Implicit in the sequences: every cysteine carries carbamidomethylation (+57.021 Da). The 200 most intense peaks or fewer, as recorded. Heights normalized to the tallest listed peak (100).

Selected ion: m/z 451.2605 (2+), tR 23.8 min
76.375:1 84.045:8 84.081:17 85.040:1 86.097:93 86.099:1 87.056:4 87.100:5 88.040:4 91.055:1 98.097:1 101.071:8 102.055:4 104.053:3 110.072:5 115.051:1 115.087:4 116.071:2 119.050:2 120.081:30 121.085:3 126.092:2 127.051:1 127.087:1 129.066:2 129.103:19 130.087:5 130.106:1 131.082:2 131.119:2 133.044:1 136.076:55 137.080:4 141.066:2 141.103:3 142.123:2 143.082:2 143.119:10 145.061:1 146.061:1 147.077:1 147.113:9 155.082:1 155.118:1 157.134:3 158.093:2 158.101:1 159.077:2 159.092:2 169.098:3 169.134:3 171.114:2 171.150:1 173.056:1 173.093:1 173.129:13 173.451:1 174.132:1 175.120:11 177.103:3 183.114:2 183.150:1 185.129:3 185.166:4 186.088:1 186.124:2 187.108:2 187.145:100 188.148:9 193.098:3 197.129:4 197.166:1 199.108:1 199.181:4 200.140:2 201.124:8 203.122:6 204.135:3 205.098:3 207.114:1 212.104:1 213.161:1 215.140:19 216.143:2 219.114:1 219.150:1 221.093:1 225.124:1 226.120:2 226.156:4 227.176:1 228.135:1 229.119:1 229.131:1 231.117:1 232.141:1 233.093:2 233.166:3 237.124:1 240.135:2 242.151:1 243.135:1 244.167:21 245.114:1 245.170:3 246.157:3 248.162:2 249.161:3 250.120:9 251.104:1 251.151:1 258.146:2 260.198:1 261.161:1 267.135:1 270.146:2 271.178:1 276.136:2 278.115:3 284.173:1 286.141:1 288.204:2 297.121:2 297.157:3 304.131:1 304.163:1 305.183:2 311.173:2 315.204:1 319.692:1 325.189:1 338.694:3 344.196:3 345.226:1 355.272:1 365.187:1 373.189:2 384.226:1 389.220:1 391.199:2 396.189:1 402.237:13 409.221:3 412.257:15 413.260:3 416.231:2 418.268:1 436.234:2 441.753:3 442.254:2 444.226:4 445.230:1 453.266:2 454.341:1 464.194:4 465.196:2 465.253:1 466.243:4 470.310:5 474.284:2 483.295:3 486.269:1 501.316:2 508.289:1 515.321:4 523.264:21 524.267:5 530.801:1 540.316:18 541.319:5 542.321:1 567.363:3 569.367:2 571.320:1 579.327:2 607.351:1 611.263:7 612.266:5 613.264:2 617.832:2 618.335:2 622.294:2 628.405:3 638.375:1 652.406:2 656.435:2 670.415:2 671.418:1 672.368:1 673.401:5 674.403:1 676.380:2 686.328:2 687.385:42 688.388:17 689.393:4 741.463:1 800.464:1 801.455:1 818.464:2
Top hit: TLFGAPAPK [firm, 99%]
Mods: none; Monoisotopic mass: 900.5069 Da; Error: -0.5 ppm; Matched intensity: 53%; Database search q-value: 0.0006; Neutral mass: 900.506 Da; Residues whose order the peaks leave open: none
Annotated peaks: immonium K-NH3 84.08 | immonium L/I 86.10 | immonium L/I M+1 87.10 | int(GA-CO) 101.07 | immonium F 120.08 | immonium F M+1 121.09 | int(GA) 129.07 | y1-H2O 129.10 | y1-NH3 130.09 | y1-H2O M+1 130.11 | int(AP-CO) 141.10 | y1 147.11 | int(AP) 169.10 | int(FG-CO) 177.10 | a2 187.15 | a2 M+1 188.15 | b2-H2O 197.13 | int(FG) 205.10 | b2 215.14 | b2 M+1 216.14 | int(GAP) 226.12 | y2-H2O 226.16 | int(LF-CO) 233.17 | int(APA) 240.14 | y5 2+ 242.15 | y2 244.17 | y2 M+1 245.17 | int(LF) 261.16 | int(FGA) 276.14 | int(GAPA) 297.16 | y3 315.20 | y7 2+ 344.20 | int(FGAP) 373.19 | int(LFGA) 389.22 | y4 412.26 | y4 M+1 413.26 | y5 483.30 | y6 540.32 | y6 M+1 541.32 | y6 M+2 542.32 | y7 687.39 | y7 M+1 688.39 | y7 M+2 689.39 | y8 800.46

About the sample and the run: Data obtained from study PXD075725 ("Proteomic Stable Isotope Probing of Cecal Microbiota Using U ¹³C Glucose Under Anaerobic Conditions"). Protease for the digest: trypsin. Instrument and fragmentation method: Orbitrap Fusion Lumos, HCD.